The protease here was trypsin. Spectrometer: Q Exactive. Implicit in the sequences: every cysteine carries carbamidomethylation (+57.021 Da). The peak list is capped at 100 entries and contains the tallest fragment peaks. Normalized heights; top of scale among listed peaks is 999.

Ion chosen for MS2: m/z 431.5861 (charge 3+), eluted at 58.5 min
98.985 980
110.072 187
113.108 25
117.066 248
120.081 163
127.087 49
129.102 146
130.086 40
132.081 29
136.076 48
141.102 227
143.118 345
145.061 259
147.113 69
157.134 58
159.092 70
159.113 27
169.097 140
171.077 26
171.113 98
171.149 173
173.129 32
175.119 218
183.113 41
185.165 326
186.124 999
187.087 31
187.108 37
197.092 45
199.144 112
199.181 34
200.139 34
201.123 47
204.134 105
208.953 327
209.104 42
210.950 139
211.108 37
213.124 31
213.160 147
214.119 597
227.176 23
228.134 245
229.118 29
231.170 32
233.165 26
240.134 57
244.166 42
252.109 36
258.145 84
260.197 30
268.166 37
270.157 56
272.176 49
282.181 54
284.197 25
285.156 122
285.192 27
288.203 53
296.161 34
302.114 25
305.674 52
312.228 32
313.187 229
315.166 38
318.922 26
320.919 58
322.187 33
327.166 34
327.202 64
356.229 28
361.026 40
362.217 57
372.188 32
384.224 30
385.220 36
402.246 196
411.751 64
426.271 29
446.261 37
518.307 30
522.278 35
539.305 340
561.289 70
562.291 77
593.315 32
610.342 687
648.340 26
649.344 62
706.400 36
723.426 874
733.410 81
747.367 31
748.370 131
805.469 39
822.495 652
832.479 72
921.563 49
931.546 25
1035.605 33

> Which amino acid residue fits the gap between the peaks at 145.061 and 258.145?
The separation is 113.084, consistent with leucine or isoleucine (L/I) at residue mass 113.084.

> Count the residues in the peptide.
Number of residues: 12.

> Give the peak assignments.
H immonium at 110.072; a2+ at 117.066; b2+ at 145.061; y1+ at 175.119; b3-H2O+ at 240.134; b3+ at 258.145; y4++ at 270.157; int. VLA at 284.197; int. GIN at 285.156; y2+ at 288.203; y5++ at 305.674; int. VVL at 312.228; int. NVV at 313.187; int. LAH at 322.187; int. INV at 327.202; y6++ at 362.217; b4+ at 372.188; int. GINV at 384.224; y3-NH3+ at 385.220; y3+ at 402.246; y7++ at 411.751; int. INVV at 426.271; b9++ at 446.261; y9++ at 518.307; y4-NH3+ at 522.278; y4+ at 539.305; y5-NH3+ at 593.315; y5+ at 610.342; y6-NH3+ at 706.400; y6+ at 723.426; y7-NH3+ at 805.469; y7+ at 822.495; y8+ at 921.563; y9+ at 1035.605

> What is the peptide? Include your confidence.
SGINVVLAHNLR
Estimated probability: 0.99